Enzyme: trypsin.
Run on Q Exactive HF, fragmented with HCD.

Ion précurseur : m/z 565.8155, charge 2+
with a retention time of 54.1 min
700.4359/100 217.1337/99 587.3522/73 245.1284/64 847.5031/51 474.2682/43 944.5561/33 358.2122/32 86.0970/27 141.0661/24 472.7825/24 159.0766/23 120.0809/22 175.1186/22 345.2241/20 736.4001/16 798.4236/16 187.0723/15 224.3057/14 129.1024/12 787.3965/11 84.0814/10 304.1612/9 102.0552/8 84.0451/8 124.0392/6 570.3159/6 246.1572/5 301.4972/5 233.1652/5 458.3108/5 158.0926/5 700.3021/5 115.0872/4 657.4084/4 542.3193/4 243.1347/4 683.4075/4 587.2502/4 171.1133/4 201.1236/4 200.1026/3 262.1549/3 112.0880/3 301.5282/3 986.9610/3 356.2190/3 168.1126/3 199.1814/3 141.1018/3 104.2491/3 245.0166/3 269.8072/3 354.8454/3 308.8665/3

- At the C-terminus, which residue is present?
  Residue: arginine (R).

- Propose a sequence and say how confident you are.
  {"GEPFLLEVAR": 0.99}

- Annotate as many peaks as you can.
  imm E-H2O: 84.0451
imm L/I: 86.0970
imm E: 102.0552
imm R-NH3: 112.0880
imm F: 120.0809
y1-NH3: 158.0926
a2: 159.0766
VA internal: 171.1133
y1: 175.1186
b2: 187.0723
PF-CO internal: 217.1337
LE internal: 243.1347
PF internal: 245.1284
y2: 246.1572
y3: 345.2241
LLE internal: 356.2190
PFL internal: 358.2122
y8^2+: 472.7825
y4: 474.2682
y5: 587.3522
y6-NH3: 683.4075
y6: 700.4359
y7: 847.5031
y8: 944.5561

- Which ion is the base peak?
  The peak at m/z 700.4359 is assigned to y6, which represents the last 6 residues (LLEVAR), charge 1+.